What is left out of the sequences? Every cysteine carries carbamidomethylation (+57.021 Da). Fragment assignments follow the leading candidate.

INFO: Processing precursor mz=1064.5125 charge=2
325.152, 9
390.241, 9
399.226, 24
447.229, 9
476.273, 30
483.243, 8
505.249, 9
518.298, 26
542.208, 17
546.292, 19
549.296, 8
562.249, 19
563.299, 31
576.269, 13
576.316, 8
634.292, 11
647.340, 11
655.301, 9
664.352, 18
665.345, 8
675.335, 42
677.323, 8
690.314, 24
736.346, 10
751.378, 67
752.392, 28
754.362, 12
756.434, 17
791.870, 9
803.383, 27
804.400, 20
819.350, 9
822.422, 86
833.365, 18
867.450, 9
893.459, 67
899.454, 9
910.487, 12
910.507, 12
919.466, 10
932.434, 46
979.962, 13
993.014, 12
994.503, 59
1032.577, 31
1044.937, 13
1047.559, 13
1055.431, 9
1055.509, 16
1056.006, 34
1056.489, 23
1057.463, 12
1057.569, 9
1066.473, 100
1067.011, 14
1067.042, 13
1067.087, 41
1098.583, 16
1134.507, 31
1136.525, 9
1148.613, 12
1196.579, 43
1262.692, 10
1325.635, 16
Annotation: y8 = 822.422, y7 = 751.378, y9 = 893.459, y10 = 994.503, b8 = 932.434, y12 = 1196.579, b6 = 675.335, precursor-NH3++ = 1056.006, y5 = 563.299, b10 = 1134.507, y4 = 476.273, b7 = 803.383, a5 = 518.298, b4 = 399.226, y8-H2O = 804.400, b5 = 546.292, y6 = 664.352, precursor-H2O++ = 1055.509, y13 = 1325.635, a6 = 647.340, y15++ = 791.870
Likeliest peptide: VALDFEQEMATAASTSSLEK [0.99]
Modified residues: none
Molecular formula: C90H146N22O35S
Calculated mass: 2127.0042 Da
Precursor error: +3.0 ppm
Specificity: one end was not made by the enzyme
Order not fixed by the main ion series: V1-D4, M9-A10, S17-K20

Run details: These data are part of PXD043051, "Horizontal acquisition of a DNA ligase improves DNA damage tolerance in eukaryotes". The specimen is from Adineta vaga. Bdelloid rotifer Adineta vaga was exposed to X-ray radiation and its soluble proteome was compared with non-irradiated animals at several times after irradiation. The aim was to find proteins induced by ionizing radiation, such as a horizontally acquired DNA ligase. Recorded for this sample: material: whole animal soluble protein extract. Digested with trypsin. Instrument | timsTOF Pro.